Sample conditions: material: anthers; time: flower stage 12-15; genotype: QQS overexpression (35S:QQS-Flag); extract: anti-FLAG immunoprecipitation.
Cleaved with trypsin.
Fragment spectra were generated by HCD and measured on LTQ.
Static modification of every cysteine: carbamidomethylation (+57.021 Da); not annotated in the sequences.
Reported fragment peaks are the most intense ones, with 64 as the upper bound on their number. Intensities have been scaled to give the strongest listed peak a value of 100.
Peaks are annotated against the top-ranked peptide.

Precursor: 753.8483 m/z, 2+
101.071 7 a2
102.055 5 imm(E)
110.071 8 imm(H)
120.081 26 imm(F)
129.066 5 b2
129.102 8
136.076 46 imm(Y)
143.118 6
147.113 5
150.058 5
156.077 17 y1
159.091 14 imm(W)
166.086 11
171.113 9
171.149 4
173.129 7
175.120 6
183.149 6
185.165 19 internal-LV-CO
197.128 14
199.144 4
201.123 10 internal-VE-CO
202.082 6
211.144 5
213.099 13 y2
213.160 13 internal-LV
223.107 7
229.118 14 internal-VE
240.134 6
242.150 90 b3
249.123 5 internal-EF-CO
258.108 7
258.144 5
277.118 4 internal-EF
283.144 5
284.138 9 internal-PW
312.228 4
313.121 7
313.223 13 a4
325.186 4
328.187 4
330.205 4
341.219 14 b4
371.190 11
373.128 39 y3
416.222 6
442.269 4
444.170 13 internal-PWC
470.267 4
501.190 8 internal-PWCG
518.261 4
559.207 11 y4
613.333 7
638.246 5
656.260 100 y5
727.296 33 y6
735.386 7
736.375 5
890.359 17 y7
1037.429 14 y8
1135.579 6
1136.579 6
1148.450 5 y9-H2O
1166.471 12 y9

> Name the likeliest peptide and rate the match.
{"GALVEFYAPWCGH": "99%"}

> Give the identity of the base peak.
m/z 656.260 represents y5, namely the last 5 residues (PWCGH), charge 1+.

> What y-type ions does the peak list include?
y1, y2, y3, y4, y5, y6, y7, y8 and y9.